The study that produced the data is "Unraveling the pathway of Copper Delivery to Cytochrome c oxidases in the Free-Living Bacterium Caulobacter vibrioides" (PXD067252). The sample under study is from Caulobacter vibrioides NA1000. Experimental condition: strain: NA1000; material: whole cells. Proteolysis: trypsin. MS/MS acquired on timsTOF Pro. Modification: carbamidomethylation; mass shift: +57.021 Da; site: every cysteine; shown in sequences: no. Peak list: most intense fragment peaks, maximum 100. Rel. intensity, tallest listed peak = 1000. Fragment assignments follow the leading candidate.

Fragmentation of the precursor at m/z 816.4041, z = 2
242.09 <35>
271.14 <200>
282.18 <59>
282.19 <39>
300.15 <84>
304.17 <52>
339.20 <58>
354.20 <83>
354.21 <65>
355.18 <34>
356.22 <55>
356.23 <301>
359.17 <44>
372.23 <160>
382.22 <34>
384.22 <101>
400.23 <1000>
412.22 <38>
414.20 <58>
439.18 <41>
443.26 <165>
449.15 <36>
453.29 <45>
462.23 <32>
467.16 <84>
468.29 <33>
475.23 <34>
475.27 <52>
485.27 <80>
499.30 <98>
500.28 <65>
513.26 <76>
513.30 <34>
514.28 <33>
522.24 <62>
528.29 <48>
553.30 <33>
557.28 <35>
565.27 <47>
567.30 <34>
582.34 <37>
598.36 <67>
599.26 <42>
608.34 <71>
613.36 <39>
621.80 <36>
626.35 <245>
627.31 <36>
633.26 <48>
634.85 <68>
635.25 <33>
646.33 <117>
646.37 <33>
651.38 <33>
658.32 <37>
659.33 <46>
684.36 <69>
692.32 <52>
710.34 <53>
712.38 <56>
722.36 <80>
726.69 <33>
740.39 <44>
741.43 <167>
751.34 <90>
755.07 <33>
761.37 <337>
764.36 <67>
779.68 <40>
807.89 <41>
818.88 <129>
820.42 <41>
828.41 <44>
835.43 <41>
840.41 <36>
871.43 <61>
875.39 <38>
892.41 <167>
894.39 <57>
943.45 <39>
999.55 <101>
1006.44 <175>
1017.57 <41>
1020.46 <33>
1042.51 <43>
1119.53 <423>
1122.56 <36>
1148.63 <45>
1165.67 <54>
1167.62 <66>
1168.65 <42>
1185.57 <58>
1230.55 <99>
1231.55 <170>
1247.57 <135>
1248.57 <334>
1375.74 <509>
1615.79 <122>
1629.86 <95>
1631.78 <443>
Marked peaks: 271.14 b4; 300.15 int. GIE; 356.22 int. IEL; 356.23 a5; 384.22 b5; 400.23 y3; 499.30 y4; 513.26 b6; 582.34 y5-CH4SO; 608.34 b7-H2O; 626.35 b7; 646.33 y5; 740.39 b8; 761.37 y6; 807.89 p-NH3++; 871.43 b9; 892.41 y7; 1006.44 y8; 1119.53 y9; 1230.55 y10-H2O; 1231.55 y10-NH3; 1248.57 y10; 1631.78 p
Putative peptide: GGVGIELNMDM[Oxidation]VPQR [probable]
Calculated mass: 1630.7807 Da | Intensity explained: 49% | Bond coverage: 9 of 14 | Protein's organism: Caulobacter vibrioides | Observed mass: 1630.794 Da